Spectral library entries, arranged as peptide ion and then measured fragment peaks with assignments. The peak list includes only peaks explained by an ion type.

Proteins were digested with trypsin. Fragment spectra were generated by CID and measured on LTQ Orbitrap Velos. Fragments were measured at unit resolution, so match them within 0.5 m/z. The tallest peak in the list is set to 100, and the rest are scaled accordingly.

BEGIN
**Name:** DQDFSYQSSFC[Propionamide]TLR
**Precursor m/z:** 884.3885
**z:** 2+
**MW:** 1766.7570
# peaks
peak 359.11 / 15 = b3
peak 389.22 / 14 = y3
peak 506.04 / 13 = b4
peak 563.25 / 50 = y4
peak 575.26 / 12 = b5-H2O
peak 593.30 / 12 = b5
peak 705.31 / 12 = y11++
peak 710.41 / 46 = y5
peak 738.34 / 23 = b6-H2O
peak 756.16 / 24 = b6
peak 762.73 / 18 = y12++
peak 797.43 / 70 = y6
peak 798.59 / 19 = y6 isotope
peak 953.40 / 20 = b8-H2O
peak 971.22 / 27 = b8
peak 1012.47 / 100 = y8
peak 1013.58 / 17 = y8 isotope
peak 1040.31 / 13 = b9-H2O
peak 1058.41 / 12 = b9
peak 1175.57 / 62 = y9
peak 1205.55 / 17 = b10
peak 1262.61 / 90 = y10
peak 1409.60 / 41 = y11
peak 1410.65 / 29 = y11 isotope
peak 1524.71 / 22 = y12
peak 1593.74 / 13 = b13
END
Chance of being right: 99%

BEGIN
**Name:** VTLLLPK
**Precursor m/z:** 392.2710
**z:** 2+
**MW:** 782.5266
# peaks
peak 173.03 / 13 = a2
peak 201.05 / 23 = b2
peak 244.12 / 7 = y2
peak 292.20 / 3 = y5++
peak 296.15 / 11 = b3-H2O
peak 357.25 / 9 = y3
peak 383.31 / 83 = parent-H2O++
peak 427.28 / 4 = b4
peak 470.32 / 17 = y4
peak 471.37 / 2 = y4 isotope
peak 522.32 / 3 = b5-H2O
peak 540.34 / 5 = b5
peak 583.40 / 100 = y5
peak 584.39 / 15 = y5 isotope
peak 684.49 / 19 = y6
peak 685.47 / 3 = y6 isotope
END
Chance of being right: 90%
Runners-up: LSLIIPK (5%)

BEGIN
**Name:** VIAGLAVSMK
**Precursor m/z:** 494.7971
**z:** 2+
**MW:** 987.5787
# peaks
peak 185.10 / 14 = a2
peak 213.14 / 14 = b2
peak 341.22 / 2 = b4
peak 365.19 / 7 = y3
peak 454.32 / 6 = b5
peak 464.34 / 5 = y4
peak 525.38 / 3 = b6
peak 535.34 / 9 = y5
peak 624.48 / 6 = b7
peak 648.48 / 4 = y6
peak 705.48 / 14 = y7
peak 776.52 / 100 = y8
peak 777.59 / 2 = y8 isotope
END
Chance of being right: 99%